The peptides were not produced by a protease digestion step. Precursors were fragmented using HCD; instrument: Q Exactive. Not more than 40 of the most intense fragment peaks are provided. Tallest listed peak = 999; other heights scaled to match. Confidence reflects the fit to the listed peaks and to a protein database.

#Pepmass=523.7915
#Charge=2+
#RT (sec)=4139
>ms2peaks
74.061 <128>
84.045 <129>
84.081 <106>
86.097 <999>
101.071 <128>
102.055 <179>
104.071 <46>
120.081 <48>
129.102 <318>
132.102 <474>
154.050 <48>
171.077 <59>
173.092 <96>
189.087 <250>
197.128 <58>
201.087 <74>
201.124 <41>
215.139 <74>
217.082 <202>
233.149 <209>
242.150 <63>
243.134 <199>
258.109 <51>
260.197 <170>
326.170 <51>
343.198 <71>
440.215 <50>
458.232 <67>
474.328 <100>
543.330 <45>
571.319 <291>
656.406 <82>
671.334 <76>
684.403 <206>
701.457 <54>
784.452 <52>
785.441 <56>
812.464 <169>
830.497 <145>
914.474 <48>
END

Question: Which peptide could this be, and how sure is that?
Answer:
1) SEENITIKL 99%

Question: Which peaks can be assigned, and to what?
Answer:
y1 132.102
y2 260.197
y4 474.328
y6 701.457
y7 830.497
b2 217.082
a2 189.087
internal IT-H2O 197.128
internal IT 215.139
imm(T) 74.061
imm(E-H2O) 84.045
imm(K-NH3) 84.081
imm(L/I) 86.097
imm(E) 102.055

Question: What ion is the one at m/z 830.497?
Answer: The ion y7 accounts for m/z 830.497: the last 7 residues (ENITIKL), charge 1+.

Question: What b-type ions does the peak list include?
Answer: b2.